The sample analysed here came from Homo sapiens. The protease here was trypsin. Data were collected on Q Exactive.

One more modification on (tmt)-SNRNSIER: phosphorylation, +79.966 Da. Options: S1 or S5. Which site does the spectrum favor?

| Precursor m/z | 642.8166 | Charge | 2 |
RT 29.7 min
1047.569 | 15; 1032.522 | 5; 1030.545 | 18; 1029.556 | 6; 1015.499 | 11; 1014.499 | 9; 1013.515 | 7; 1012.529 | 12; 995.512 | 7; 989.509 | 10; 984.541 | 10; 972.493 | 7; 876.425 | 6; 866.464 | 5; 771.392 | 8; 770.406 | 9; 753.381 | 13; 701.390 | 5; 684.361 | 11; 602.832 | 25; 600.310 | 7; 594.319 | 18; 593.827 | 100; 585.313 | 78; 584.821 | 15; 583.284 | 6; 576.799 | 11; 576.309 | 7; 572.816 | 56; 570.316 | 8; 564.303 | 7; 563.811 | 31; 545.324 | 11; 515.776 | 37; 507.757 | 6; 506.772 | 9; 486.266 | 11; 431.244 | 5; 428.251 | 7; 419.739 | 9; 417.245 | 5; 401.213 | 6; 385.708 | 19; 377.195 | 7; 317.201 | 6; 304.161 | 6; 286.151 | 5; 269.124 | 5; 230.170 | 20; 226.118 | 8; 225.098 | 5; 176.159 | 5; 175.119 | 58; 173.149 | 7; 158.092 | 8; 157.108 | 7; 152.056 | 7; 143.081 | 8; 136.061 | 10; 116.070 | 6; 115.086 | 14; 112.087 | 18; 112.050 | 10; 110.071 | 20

Site: S5. Peptide: (tmt)-SNRNS(ph)IER. Agreement with b1 at 317.201, b2 at 431.244 and b4 at 701.390 is found for S5 but not for S1.

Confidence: firm
Peak identities: 175.119 -> y1, 304.161 -> y2, 417.245 -> y3, 317.201 -> b1, 431.244 -> b2, 701.390 -> b4, 157.108 -> y1-H2O, 158.092 -> y1-NH3, 286.151 -> y2-H2O, 486.266 -> y4-H3PO4, 600.310 -> y5-H3PO4, 570.316 -> b3-NH3, 684.361 -> b4-NH3, 770.406 -> b5-H3PO4, 385.708 -> b5-H3PO4++, 1012.529 -> b7-H3PO4, 506.772 -> b7-H3PO4++, 593.827 -> precursor-H3PO4++, 112.087 -> Imm-R-NH3, 230.170 -> tag ion